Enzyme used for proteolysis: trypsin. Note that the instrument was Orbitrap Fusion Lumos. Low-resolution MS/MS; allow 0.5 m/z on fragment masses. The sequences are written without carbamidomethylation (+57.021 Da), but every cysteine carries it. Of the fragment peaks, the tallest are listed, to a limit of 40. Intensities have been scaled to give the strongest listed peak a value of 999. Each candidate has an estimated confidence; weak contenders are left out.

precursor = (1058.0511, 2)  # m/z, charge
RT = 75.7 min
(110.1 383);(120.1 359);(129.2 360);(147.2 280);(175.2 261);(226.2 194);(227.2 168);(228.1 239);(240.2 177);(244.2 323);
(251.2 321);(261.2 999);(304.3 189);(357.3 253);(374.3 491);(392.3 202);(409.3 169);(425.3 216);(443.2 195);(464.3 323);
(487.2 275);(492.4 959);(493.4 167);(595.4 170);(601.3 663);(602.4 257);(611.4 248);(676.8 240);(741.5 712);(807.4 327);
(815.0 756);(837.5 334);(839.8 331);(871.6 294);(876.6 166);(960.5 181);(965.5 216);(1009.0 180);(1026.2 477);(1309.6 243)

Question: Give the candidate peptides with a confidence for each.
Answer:
  KIIHPM[+15.9949]GEIDAMEFLINK | 98%

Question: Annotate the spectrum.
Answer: 147.2: y1, 261.2: y2, 374.3: y3, 487.2: y4, 965.5: y8, 492.4: b4, 611.4: b11 2+, 676.8: b12 2+, 741.5: b13 2+, 815.0: b14 2+, 871.6: b15 2+, 244.2: y2-NH3, 357.3: y3-NH3, 110.1: immonium H, 120.1: immonium F, 493.4: b4 isotope

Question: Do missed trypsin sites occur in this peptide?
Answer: The sequence shows 1: after K1.

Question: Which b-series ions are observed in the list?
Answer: b4, b11, b12, b13, b14 and b15.

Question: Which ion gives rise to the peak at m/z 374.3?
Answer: The peak at m/z 374.3 is the ion y3, which here means the last 3 residues (INK), charge 1+.

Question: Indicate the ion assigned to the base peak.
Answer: m/z 261.2 is due to y2, that is, the last 2 residues (NK), charge 1+.